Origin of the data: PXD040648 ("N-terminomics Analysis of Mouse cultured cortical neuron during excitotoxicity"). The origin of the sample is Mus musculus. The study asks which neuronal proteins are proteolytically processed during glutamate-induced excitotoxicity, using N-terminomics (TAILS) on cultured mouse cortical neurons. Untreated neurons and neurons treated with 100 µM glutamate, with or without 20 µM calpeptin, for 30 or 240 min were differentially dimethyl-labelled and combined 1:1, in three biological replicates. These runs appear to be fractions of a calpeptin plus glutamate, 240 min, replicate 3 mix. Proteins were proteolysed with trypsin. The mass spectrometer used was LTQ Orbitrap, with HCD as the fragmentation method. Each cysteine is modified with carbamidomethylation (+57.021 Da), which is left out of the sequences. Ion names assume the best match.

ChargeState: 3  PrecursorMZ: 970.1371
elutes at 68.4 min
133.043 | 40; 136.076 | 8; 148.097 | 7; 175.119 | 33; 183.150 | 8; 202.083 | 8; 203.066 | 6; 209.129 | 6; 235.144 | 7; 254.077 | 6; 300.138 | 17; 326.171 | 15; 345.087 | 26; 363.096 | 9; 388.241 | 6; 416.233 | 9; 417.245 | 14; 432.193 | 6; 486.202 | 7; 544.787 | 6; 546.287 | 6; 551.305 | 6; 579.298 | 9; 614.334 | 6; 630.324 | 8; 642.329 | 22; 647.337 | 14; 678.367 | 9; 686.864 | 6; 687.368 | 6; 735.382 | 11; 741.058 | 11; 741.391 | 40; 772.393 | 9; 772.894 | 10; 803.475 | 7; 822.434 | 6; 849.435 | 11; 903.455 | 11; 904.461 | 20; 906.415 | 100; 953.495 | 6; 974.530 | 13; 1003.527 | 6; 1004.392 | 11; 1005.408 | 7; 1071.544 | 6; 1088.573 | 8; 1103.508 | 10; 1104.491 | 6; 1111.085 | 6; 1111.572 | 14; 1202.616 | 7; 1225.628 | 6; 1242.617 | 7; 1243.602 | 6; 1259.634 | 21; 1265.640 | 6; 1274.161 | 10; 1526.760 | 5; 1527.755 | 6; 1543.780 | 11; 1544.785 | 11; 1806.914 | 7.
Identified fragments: {"y1": 175.119, "y3": 417.245, "y3++": 209.129, "y4": 546.287, "y5": 647.337, "y6": 803.475, "y8": 974.530, "y9": 1088.573, "y9++": 544.787, "y10": 1202.616, "y11": 1259.634, "y11++": 630.324, "y12++": 686.864, "y14": 1543.780, "y14++": 772.393, "y16++": 903.455, "y19++": 1111.085, "y22+++": 849.435, "b2": 203.066, "b3": 363.096, "y9-NH3": 1071.544, "y11-NH3": 1242.617, "y13-NH3++": 735.382, "y14-NH3": 1526.760, "b3-H2O": 345.087, "int(PLD)": 326.171, "int(CK[Dimethyl]V)": 416.233, "int(DCK[Dimethyl])": 432.193, "int(CPLD)": 486.202, "int(CK[Dimethyl]VY)": 579.298, "int(PLDCK[Dimethyl])": 642.329, "imm(C(cam))": 133.043, "imm(Y)": 136.076, "y12++ M+1": 687.368, "y14++ M+1": 772.894, "y14-NH3 M+1": 1527.755, "y14 M+1": 1544.785}
Assignment: DSCPLDCK[Dimethyl]VYVGNLGNNGNK[Dimethyl]TELER, 85%
Mods: dimethylation on K8 and dimethylation on K20
Molecular formula: C121H198N36O43S2
Theoretical neutral mass: 2907.3855 Da
Mass error: +1.4 ppm
Share of listed intensity explained: 54%
From protein: Serine/arginine-rich splicing factor 3 (Srsf3, P84104)
Position in protein: 4-28
Order taken from the database: D1-S2, P4-D6, C7-V9, Y10-V11, G12-N13, G18-N19, L23-E24